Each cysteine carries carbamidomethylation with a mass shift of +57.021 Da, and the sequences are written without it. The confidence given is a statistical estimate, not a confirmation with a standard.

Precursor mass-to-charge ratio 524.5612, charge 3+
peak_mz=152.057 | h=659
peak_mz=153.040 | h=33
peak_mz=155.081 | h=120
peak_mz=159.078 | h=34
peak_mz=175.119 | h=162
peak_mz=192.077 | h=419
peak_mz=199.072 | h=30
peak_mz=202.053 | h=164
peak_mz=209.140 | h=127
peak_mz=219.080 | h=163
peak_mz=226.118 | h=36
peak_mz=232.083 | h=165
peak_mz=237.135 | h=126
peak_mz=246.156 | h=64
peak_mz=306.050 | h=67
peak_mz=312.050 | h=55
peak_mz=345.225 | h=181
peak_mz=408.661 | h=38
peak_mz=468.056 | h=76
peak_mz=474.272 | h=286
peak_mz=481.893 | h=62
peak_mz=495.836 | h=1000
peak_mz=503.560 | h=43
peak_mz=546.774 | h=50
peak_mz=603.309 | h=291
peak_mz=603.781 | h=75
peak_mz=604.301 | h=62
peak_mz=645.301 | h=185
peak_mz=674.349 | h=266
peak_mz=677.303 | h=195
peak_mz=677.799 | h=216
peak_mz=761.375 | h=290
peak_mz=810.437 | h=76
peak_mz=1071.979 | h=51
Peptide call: AM[Oxidation]M[Oxidation]DSDKSAEEVAR
Estimated probability: 99%
Elemental formula: C60H102N18O27S2 | Monoisotopic mass: 1570.6603 Da | Error: +0.9 ppm | Taxon: Ruegeria pomeroyi | Neutral mass: 1570.662 Da | Order taken from the database: A1-M2, D4-K7
Peak annotations:
155.081	b2-CH4SO
175.119	y1
219.080	b2
246.156	y2
345.225	y3
474.272	y4
603.309	y5
603.781	y11^2
645.301	y12-CH4SO^2
674.349	y6
677.303	y12^2
677.799	y12^2+i
761.375	y7

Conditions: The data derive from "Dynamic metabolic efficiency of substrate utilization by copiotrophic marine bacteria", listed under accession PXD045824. The study covers Alteromonas macleodii and Ruegeria pomeroyi DSS-3. The sample: strain: DSS-3; material: cells; medium: glucose + acetate. Protein digestion was performed with trypsin. Note that the instrument was Orbitrap Fusion.